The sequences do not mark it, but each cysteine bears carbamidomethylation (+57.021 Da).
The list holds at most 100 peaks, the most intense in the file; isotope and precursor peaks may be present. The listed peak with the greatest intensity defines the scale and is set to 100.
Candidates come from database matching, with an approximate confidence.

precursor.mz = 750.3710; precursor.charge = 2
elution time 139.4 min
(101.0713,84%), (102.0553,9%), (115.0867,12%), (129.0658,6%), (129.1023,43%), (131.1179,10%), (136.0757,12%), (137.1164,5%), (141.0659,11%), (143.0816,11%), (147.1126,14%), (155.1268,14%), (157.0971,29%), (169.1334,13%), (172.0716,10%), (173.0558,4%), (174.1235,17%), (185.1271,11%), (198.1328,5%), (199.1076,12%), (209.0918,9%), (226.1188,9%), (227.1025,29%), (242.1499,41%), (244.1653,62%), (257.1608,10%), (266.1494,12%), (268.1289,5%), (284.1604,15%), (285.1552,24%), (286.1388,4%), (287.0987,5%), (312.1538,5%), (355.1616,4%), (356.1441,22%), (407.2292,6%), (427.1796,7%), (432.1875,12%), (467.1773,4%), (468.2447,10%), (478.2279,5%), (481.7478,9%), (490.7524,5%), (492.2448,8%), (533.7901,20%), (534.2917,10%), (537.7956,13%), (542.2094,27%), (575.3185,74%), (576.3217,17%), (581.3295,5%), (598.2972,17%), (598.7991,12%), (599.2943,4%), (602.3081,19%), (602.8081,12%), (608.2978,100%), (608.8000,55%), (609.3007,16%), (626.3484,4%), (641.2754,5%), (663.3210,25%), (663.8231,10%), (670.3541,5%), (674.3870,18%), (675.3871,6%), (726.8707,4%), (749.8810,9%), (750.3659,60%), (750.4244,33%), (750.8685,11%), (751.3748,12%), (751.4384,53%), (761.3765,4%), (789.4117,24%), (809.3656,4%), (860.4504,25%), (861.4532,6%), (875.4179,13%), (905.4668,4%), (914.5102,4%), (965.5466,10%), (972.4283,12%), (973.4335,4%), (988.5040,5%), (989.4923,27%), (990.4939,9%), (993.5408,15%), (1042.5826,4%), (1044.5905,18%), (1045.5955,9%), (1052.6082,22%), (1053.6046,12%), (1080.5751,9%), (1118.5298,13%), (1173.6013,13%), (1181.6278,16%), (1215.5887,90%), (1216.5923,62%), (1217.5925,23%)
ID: [+43.0058]-LQPEEADVPAYPK
Match probability: 99%
PTMs: carbamylation on the N-terminus
Elemental formula: C67H102N16O23
Intensity explained: 58%
Bonds covered: 11 of 12
From protein: Death-inducer obliterator 1 (DIDO1, Q9BTC0)
Order not shown by the fragments: P9-A10
Identified fragments: Q immonium 101.07, E immonium 102.06, a1 129.10, Y immonium 136.08, y1 147.11, b1 157.10, int PE-28 199.11, int PE-18 209.09, int QP 226.12, int PE 227.10, y2 244.17, a2 257.16, b2-17 268.13, b2 285.16, int ADV 286.14, int DVP 312.15, int QPE 355.16, int PEE 356.14, y3 407.23, int PEEA 427.18, int PEEAD 542.21, y5 575.32, y5 isotope 576.32, y11(2+) 608.30, y11(2+) isotope 608.80, y11(2+) 2nd isotope 609.30, int PEEADV 641.28, y12-18(2+) 663.32, y12-18(2+) isotope 663.82, y6 674.39, y6 isotope 675.39, y7 789.41, y8 860.45, y8 isotope 861.45, y9 989.49, y9 isotope 990.49, y10 1118.53, y11 1215.59, y11 isotope 1216.59, y11 2nd isotope 1217.59

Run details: Material from Homo sapiens was analysed. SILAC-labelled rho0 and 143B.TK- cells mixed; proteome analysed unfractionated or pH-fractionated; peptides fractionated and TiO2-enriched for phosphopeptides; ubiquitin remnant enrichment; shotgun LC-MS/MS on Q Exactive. Sample conditions: material: cells; strain: 143B.TK- and its rho0 derivative (mixed); method: SILAC labelling, Q Exactive; silac mix: rho0 cells versus parental 143B.TK- cells. Digestion of the proteins employed trypsin. The method of fragmentation was HCD.